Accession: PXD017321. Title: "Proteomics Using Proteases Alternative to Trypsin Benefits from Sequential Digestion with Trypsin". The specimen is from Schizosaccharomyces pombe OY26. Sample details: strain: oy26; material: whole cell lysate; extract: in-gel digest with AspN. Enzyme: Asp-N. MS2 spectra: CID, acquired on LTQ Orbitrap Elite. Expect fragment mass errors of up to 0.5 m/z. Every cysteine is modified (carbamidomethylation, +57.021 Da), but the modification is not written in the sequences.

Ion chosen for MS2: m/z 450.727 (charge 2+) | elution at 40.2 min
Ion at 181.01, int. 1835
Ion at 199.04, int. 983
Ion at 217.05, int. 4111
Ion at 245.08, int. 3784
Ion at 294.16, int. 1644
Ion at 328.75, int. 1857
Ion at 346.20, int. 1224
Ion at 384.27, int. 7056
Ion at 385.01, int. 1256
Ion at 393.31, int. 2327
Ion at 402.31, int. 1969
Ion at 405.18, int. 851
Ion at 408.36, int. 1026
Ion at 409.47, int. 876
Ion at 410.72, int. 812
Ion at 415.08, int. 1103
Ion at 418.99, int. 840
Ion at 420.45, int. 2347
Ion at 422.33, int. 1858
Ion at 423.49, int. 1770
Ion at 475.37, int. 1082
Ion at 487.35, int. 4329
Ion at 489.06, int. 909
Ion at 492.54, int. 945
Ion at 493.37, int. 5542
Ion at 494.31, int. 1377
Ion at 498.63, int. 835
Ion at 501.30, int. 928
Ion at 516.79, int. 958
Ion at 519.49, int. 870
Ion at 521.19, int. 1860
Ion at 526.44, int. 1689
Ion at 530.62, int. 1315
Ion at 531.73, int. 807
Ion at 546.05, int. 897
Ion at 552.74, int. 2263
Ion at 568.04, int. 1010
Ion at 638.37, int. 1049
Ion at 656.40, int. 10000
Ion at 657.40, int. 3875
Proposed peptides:
#1 DEYAKFK (confidence 0.99)
Modified residues: none
Molecular formula: C42H61N9O13
Explained intensity: 44%
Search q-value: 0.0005
Taxon: Schizosaccharomyces pombe
Marked peaks:
y5 656.40
y4 493.37
a2 217.05
y5 M+1 657.40
b2 245.08
y6++ 393.31
y3 422.33
y5++ 328.75
y2 294.16
y4 M+1 494.31